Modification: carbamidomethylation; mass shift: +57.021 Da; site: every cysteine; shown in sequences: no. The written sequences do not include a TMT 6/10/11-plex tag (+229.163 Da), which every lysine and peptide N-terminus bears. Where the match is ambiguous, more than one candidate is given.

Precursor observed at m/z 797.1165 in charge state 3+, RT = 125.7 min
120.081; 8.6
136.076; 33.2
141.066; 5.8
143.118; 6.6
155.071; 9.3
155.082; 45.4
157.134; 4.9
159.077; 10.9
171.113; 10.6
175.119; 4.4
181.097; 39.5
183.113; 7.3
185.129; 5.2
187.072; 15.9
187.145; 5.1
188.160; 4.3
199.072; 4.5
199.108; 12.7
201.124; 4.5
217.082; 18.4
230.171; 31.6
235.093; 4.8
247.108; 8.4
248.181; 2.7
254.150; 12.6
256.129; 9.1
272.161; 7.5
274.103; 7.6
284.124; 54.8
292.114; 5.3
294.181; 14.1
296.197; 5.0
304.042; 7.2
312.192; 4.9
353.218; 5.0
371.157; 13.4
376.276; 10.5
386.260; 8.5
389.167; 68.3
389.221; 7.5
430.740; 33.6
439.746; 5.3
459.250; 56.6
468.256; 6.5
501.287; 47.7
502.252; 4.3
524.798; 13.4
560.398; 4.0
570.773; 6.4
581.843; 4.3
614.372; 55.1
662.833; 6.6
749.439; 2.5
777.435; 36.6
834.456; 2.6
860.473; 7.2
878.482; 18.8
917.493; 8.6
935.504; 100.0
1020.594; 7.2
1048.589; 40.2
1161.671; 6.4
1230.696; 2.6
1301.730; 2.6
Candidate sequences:
  GVDIYTGLLSALASVPTLPGES (confidence 0.90)
Calculated mass: 2388.2991 Da
Mass error: +11.9 ppm
Explained intensity: 77%
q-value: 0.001
Species: Mus musculus
Observed mass: 2388.328 Da
Residues the ladder does not order: G1-V2, S10-T17, E21-S22
Fragment assignments:
935.504 b7
389.167 y4
614.372 b4
284.124 int PGE
501.287 b3
155.082 int PG
1048.589 b8
181.097 int PT-H2O
777.435 b5
136.076 Y immonium
230.171 intact tag
878.482 b6
217.082 y2-H2O
187.072 int GE
294.181 int PTL-H2O
371.157 y4-H2O
199.108 int PT
254.150 int TGL-H2O
159.077 int TG
171.113 int GL
917.493 b7-H2O
386.260 b2
274.103 y3-H2O
272.161 int TGL
183.113 int LS-H2O
860.473 b6-H2O
1020.594 a8
143.118 int GL-CO
1161.671 b9
141.066 int TG-H2O
292.114 y3
185.129 int AL
157.134 int AL-CO
312.192 int PTL
235.093 y2
201.124 int LS
502.252 y5
1230.696 b10-H2O
1301.730 b11-H2O
749.439 a5

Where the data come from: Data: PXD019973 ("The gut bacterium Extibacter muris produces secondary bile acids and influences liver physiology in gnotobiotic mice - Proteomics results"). Species: Mus musculus. Sample conditions: material: liver. The digest was prepared with trypsin. Mass spectrometer: Q Exactive HF.